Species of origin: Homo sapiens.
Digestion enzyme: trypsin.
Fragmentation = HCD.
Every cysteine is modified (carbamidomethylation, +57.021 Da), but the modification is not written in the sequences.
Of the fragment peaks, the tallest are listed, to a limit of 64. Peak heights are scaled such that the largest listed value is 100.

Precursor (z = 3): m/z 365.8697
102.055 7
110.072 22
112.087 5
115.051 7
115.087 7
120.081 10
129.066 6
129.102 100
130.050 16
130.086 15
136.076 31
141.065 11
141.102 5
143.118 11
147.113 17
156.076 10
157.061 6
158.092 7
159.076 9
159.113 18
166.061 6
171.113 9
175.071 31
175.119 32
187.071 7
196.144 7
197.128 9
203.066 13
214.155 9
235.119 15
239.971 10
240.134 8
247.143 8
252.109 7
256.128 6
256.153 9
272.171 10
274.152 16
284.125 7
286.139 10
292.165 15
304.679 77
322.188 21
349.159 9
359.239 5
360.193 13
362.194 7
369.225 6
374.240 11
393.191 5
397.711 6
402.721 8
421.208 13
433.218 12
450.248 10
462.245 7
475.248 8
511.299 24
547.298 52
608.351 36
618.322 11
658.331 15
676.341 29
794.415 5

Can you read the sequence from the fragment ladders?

From precursor m/z 365.8697 and charge 3+, the neutral mass comes to 1094.587 Da.

y series read C-terminus first; origin at water plus a proton (19.018):
y1 175.119: +156.101 = R
y2 322.188: +147.069 = F
y3 450.248: +128.060 = Q
y4 547.298: +97.050 = P
y5 676.341: +129.043 = E
From the last y ion to the intact peptide (MH+): 419.25 = an unresolved gap

From these steps alone: <gap 419.25>EPQFR.

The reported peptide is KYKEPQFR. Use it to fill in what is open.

KYK weighs 419.253, for the gap of 419.25.
Its calculated mass is 1094.587 Da, and the precursor gives 1094.587.

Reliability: 0.99
Matched peaks:
175.119,y1
322.188,y2
450.248,y3
547.298,y4
274.152,y4++
676.341,y5
402.721,y6++
292.165,b2
158.092,y1-NH3
433.218,y3-NH3
658.331,y5-H2O
475.248,y7-H2O++
360.193,p-NH3+++
421.208,int YKE
102.055,imm(E)
112.087,imm(R-NH3)
120.081,imm(F)
136.076,imm(Y)
Another precursor seems to contribute: DSVADPHNLK (3+, m/z 365.85): y1 147.113, b2 203.066, y3 374.240, y4 511.299, y5 608.351, y7 794.415